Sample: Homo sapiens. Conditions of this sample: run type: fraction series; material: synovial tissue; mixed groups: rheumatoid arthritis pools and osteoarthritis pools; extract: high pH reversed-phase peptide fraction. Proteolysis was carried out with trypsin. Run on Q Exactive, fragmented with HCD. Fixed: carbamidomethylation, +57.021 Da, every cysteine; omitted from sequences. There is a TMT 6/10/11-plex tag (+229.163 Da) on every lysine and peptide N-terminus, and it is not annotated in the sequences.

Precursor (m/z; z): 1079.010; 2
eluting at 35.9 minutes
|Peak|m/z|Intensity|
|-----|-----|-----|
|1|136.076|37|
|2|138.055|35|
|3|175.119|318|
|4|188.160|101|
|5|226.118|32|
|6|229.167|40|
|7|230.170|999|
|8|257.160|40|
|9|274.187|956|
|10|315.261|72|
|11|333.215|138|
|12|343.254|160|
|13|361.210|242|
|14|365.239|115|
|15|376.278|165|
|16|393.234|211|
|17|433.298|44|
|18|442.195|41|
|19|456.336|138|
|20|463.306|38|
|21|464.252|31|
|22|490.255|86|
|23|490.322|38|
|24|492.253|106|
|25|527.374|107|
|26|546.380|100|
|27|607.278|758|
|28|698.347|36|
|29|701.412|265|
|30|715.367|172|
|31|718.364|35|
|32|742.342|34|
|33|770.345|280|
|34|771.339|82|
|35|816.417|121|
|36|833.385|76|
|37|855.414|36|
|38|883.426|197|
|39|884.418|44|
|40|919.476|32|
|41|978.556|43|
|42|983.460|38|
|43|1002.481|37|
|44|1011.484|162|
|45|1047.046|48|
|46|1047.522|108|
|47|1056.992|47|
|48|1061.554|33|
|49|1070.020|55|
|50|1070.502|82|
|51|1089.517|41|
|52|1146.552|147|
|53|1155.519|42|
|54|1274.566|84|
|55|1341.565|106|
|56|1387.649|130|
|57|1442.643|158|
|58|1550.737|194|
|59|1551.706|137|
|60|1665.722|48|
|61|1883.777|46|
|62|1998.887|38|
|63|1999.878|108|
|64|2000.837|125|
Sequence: MMDYLQGSGETPQTDVR
Estimated probability: 99%
Modified residues: only the fixed ones
Molecular formula: C87[13C]4H146N23[15N]O32S2
Theoretical neutral mass: 2156.0081 Da
Bond coverage: 13 of 16
From protein: Neutral alpha-glucosidase AB (GANAB, Q14697)
Position in protein: 338-354
Protein's organism: Homo sapiens
Measured neutral mass: 2156.005 Da
Identified fragments: y1 = 175.119; y2 = 274.187; y4 = 490.255; y6 = 715.367; y7 = 816.417; y9 = 1002.481; y10 = 1089.517; y11 = 1146.552; y14 = 1550.737; y15++ = 833.385; b1 = 361.210; b2 = 492.253; b3 = 607.278; b4 = 770.345; b5 = 883.426; b6 = 1011.484; b8 = 1155.519; b11 = 1442.643; y2-NH3 = 257.160; y6-NH3 = 698.347; a1 = 333.215; a2 = 464.252; a4 = 742.342; prec-H2O++ = 1070.020; prec-NH3++ = 1070.502; PQ internal = 226.118; PQTD internal = 442.195; immonium Y = 136.076; intact tag = 230.170